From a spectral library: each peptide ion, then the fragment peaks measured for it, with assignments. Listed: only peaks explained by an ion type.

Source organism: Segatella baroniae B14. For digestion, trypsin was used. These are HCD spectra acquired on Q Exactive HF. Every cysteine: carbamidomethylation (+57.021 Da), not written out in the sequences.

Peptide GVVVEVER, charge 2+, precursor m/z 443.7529
72.0814 100 Imm-V
84.0448 3 Imm-E-H2O
102.0553 2 Imm-E
112.0870 1 Imm-R-NH3
129.1023 66 a2
157.0971 33 b2
158.0925 2 y1-NH3
171.1491 29 internal VV-CO
175.1189 17 y1
199.1440 12 internal VV
201.1229 4 internal VE-CO
229.1180 6 internal VE
256.1653 20 b3
287.1351 4 y2-NH3
304.1611 3 y2
316.1729 2 y5(2+)
328.1871 3 internal VVE
386.2035 2 y3-NH3
403.2297 18 y3
434.7524 2 precursor-H2O(2+)
514.2626 6 y4-H2O
532.2723 57 y4
631.3407 59 y5
730.4086 28 y6
Estimated confidence: 0.99

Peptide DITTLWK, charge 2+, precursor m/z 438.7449
74.0605 1 Imm-T
84.0812 3 Imm-K-NH3
86.0968 19 Imm-L/I
88.0396 3 a1
129.1021 3 y1-H2O
130.0861 3 y1-NH3
147.1126 6 y1
159.0914 10 Imm-W
185.0916 3 internal TT-H2O
201.1228 100 a2
203.1020 2 internal TT
229.1177 8 b2
272.1764 1 internal LW-CO
298.1776 8 internal ITT-H2O
300.1700 2 internal LW
315.1808 2 y2-H2O
316.1846 3 internal ITT
333.1912 20 y2
413.2019 1 b4-H2O
429.7388 1 precursor-H2O(2+)
446.2755 6 y3
502.2646 2 internal TTLW
547.3231 5 y4
630.3581 1 y5-H2O
648.3701 22 y5
Estimated confidence: 0.99